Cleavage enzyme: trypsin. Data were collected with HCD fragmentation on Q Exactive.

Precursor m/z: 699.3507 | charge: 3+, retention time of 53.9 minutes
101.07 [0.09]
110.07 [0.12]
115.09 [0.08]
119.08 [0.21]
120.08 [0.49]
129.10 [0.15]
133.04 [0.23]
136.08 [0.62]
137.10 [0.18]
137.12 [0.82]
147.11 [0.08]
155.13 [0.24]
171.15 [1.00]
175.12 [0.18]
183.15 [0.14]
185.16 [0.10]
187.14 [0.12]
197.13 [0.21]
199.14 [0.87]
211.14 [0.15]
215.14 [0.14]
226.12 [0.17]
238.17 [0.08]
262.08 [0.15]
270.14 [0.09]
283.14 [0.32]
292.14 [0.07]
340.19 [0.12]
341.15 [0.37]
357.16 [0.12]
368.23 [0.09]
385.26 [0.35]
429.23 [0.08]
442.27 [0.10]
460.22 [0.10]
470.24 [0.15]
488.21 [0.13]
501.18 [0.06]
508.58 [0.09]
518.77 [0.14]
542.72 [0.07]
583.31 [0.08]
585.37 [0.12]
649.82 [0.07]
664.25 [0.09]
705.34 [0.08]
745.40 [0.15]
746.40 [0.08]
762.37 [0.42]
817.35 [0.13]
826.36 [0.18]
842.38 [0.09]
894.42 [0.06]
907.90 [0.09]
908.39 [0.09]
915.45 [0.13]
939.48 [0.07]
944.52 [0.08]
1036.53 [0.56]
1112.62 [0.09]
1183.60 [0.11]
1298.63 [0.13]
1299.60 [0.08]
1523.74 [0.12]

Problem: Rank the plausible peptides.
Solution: VVITC[+57.0215]PQDFPH[+57.0215]C[+57.0215]SIPLR
Confidence in the match: very likely, 90%
Not ruled out: none

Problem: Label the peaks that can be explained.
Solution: y1 at 175.12; y3 at 385.26; y5 at 585.37; y6 at 745.40; y7 at 939.48; y7++ at 470.24; y8 at 1036.53; y8++ at 518.77; y9 at 1183.60; y10 at 1298.63; y10++ at 649.82; y12 at 1523.74; y12++ at 762.37; y13++ at 842.38; b2 at 199.14; y3-NH3 at 368.23; y11-NH3++ at 705.34; a2 at 171.15; int. IP-CO at 183.15; int. IT-CO at 187.14; int. IT-H2O at 197.13; int. IP at 211.14; int. IT at 215.14; int. PQ at 226.12; int. TC[+57.0215] at 262.08; int. PH[+57.0215] at 292.14; int. PQD at 341.15; int. PQDF at 488.21; int. C[+57.0215]PQD at 501.18; imm(Q) at 101.07; imm(H) at 110.07; imm(F) at 120.08; imm(C(cam)) at 133.04

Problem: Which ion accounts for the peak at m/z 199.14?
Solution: The peak at m/z 199.14 is assigned to b2, which represents the first 2 residues (VV), charge 1+.

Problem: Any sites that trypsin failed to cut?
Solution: Zero missed sites.